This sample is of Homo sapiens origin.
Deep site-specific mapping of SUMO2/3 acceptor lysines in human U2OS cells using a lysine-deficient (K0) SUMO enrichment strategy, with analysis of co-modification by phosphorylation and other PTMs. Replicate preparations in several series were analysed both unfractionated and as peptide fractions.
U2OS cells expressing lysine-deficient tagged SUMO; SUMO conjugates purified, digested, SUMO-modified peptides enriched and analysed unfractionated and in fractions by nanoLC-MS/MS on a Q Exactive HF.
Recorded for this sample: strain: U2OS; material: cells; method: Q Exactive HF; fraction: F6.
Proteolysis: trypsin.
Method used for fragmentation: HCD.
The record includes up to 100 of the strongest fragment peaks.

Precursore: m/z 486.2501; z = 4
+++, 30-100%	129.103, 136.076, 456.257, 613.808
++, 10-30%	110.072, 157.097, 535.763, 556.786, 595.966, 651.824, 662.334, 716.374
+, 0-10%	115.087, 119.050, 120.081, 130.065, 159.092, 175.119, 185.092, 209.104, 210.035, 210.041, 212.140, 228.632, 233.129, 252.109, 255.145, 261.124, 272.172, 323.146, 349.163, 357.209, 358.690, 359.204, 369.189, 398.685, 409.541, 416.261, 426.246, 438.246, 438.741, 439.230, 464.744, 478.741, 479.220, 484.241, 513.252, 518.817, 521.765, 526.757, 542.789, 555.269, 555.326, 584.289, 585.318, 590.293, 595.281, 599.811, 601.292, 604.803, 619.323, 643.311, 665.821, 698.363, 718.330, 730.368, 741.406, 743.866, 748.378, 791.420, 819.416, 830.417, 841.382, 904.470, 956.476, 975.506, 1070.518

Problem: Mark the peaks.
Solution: 110.07 = Imm-H | 129.10 = a2 | 136.08 = Imm-Y | 157.10 = b2 | 159.09 = Imm-W | 175.12 = y1 | 185.09 = PS internal | 209.10 = AH internal | 228.63 = y4(2+) | 233.13 = PY-28 internal | 252.11 = HN internal | 255.15 = y2-17 | 261.12 = PY internal | 272.17 = y2 | 323.15 = AHN internal | 349.16 = HNP internal | 358.69 = y6(2+) | 359.20 = y3 | 409.54 = b10(3+) | 438.25 = y4-18 | 439.23 = y4-17 | 456.26 = y4 | 484.24 = y8(2+) | 555.33 = b5 | 556.79 = b9(2+) | 585.32 = LREW internal | 595.97 = y14(3+) | 601.29 = y10(2+) | 604.80 = b10-18(2+) | 613.81 = b10(2+) | 619.32 = y5 | 662.33 = b11(2+) | 698.36 = y6-18 | 716.37 = y6 | 741.41 = b6 | 743.87 = b12(2+) | 830.42 = y7 | 904.47 = b7 | 975.51 = b8

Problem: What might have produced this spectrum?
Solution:
  GVLREWYAHNPYPSPR: firm

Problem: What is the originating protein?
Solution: Homeobox protein SIX1 (SIX1, Q15475), residues 137 to 152.

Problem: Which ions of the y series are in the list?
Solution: y1, y2, y3, y4, y5, y6, y7, y8, y10 and y14.